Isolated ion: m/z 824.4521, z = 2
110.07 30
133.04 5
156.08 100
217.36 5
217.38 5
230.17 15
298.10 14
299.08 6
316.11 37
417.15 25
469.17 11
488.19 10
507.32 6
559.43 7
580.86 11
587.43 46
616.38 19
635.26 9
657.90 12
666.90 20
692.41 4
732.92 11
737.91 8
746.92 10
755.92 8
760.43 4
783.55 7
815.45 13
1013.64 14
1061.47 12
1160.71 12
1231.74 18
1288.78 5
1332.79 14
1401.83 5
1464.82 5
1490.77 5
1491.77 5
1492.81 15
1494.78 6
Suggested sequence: [+229.1629]-K[+229.1629]PVTEFATC[+57.0215]H - very high, 99%
Modifications: a TMT 6/10/11-plex tag on the N-terminus, a TMT 6/10/11-plex tag on K1 and carbamidomethylation on C9 | Chemical formula: C68[13C]8H120N16[15N]2O20S | Calculated mass: 1646.8856 Da | Error: +2.4 ppm | Intensity explained: 86% | Cleavages seen: 7 of 9 | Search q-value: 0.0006 | Specificity: one end was not made by the enzyme | Stretches of unproven order: P2-V3, T4-E5
Assignments: 110.07 imm(H), 133.04 imm(C(cam)), 156.08 y1, 230.17 intact tag, 298.10 y2-H2O, 316.11 y2, 417.15 y3, 488.19 y4, 507.32 b5^2, 559.43 a1, 580.86 b6^2, 587.43 b1, 616.38 b7^2, 635.26 y5, 657.90 b8-H2O^2, 666.90 b8^2, 737.91 b9-H2O^2, 746.92 b9^2, 783.55 b3, 815.45 prec-H2O^2, 1013.64 b5, 1061.47 y9, 1160.71 b6, 1231.74 b7, 1332.79 b8, 1464.82 a9, 1492.81 b9

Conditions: The specimen is from Rattus norvegicus. Recorded for this sample: material: adenohypophysis; multiplexed conditions: negative control and GnRH (gonadorelin) treated. The protease used was trypsin. Fragment spectra were generated by HCD and measured on Q Exactive HF.